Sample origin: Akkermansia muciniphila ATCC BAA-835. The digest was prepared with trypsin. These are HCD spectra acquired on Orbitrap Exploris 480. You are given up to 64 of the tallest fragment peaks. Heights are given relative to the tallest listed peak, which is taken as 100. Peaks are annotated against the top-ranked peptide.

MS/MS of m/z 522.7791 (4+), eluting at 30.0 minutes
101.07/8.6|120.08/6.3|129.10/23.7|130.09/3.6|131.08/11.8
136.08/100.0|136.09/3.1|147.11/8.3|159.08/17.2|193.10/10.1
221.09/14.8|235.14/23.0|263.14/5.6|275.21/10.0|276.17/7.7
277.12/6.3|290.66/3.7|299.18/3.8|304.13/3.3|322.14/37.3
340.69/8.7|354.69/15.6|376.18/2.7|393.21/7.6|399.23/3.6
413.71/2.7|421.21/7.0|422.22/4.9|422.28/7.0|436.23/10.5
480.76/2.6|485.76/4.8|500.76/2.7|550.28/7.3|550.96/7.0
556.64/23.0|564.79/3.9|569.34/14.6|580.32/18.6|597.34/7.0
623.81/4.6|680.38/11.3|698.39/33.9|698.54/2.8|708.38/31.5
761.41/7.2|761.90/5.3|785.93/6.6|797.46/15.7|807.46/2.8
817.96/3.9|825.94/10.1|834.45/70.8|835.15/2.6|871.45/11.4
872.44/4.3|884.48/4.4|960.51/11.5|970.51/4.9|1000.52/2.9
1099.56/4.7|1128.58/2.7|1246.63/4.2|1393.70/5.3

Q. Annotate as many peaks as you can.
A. 147.11 (y1), 275.21 (y2), 422.28 (y3), 569.34 (y4), 698.39 (y5), 797.46 (y6), 399.23 (y6^2+), 960.51 (y7), 480.76 (y7^2+), 580.32 (y9^2+), 785.93 (y13^2+), 834.45 (y14^2+), 556.64 (y14^3+), 159.08 (b2), 322.14 (b3), 421.21 (b4), 1000.52 (b10), 500.76 (b10^2+), 1128.58 (b11), 564.79 (b11^2+), 129.10 (y1-H2O), 130.09 (y1-NH3), 680.38 (y5-H2O), 340.69 (y5-H2O^2+), 825.94 (y14-NH3^2+), 304.13 (b3-H2O), 131.08 (a2), 393.21 (a4), 193.10 (internal-GY-CO), 221.09 (internal-GY), 235.14 (internal-YV-CO), 263.14 (internal-YV), 276.17 (internal-FK), 277.12 (internal-EF), 376.18 (internal-VEF), 101.07 (Imm-Q), 120.08 (Imm-F), 136.08 (Imm-Y)

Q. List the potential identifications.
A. {"TGYVPGRTPAQYVEFFKK": "very high"}

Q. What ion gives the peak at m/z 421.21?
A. Assignment for m/z 421.21: b4, i.e. the first 4 residues (TGYV), charge 1+.

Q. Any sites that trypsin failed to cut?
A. Number missed: 2, directly after R7 and K17.

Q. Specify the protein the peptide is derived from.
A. Thioredoxin domain-containing protein (Amuc_2057, B2UP96), residues 141 to 158.

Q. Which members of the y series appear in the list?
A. y1, y2, y3, y4, y5, y6, y7, y9, y13 and y14.